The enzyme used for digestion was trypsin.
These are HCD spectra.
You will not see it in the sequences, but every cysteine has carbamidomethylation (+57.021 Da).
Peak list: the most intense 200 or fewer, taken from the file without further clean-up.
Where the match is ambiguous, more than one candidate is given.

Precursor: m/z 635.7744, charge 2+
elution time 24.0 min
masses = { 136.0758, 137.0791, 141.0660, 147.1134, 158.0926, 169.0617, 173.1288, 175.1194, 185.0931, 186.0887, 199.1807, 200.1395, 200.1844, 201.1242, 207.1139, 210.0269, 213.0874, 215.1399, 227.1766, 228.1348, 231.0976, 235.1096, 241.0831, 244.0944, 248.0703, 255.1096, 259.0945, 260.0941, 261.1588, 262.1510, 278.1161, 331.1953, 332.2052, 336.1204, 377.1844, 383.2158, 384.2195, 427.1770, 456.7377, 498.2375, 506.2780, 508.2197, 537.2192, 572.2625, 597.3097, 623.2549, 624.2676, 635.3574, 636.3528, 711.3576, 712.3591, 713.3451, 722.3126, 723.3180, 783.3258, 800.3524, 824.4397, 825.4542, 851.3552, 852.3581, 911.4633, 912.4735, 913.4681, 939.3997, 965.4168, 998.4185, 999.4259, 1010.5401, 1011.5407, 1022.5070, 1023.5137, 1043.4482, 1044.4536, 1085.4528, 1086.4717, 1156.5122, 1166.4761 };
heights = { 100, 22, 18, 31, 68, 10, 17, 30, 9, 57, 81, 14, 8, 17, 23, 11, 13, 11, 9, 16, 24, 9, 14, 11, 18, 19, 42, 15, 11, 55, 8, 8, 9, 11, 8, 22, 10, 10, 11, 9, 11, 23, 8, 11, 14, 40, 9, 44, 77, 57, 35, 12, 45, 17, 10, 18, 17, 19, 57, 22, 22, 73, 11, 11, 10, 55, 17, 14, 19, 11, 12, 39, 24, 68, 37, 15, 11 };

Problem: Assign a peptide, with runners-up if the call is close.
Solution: NASFEVDMDSR
Estimated probability: 0.99

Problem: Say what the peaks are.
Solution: 1085.4528 y9; 158.0926 a2; 851.3552 y7; 186.0887 b2; 262.1510 y2; 998.4185 y8; 722.3126 y6; 623.2549 y5; 175.1194 y1; 508.2197 y4; 852.3581 y7 13C; 255.1096 b3-H2O; 999.4259 y8 13C; 723.3180 y6 13C; 1156.5122 y10; 169.0617 b2-NH3; 377.1844 y3